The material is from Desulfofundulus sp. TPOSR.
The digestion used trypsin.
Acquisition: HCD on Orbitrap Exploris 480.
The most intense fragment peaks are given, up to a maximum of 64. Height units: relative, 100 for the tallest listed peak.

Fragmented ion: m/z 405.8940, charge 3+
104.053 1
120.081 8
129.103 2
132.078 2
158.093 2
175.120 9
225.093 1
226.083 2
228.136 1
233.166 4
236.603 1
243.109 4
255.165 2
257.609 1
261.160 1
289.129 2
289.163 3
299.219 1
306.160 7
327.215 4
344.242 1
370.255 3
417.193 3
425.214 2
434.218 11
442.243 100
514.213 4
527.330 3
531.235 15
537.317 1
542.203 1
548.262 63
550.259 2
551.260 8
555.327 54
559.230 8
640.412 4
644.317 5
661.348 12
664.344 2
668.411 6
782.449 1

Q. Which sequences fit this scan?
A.
1) RGLDILNQMR (0.99)

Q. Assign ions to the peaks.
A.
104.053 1 Imm-M
120.081 8 n/a
129.103 2 n/a
132.078 2 n/a
158.093 2 y1-17
175.120 9 y1
225.093 1 n/a
226.083 2 n/a
228.136 1 int. LN
233.166 4 n/a
236.603 1 n/a
243.109 4 int. NQ
255.165 2 n/a
257.609 1 n/a
261.160 1 n/a
289.129 2 n/a
289.163 3 n/a
299.219 1 a3
306.160 7 y2
327.215 4 b3
344.242 1 n/a
370.255 3 n/a
417.193 3 y3-17
425.214 2 b4-17
434.218 11 y3
442.243 100 b4
514.213 4 n/a
527.330 3 a5
531.235 15 y4-17
537.317 1 b5-18
542.203 1 n/a
548.262 63 y4
550.259 2 n/a
551.260 8 n/a
555.327 54 b5
559.230 8 n/a
640.412 4 a6
644.317 5 y5-17
661.348 12 y5
664.344 2 n/a
668.411 6 b6
782.449 1 b7

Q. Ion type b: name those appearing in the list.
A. b3, b4, b5, b6 and b7.

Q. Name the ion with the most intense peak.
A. The signal at m/z 442.243 corresponds to b4, namely the first 4 residues (RGLD), charge 1+.

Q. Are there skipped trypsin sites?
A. 1 left uncut: after R1.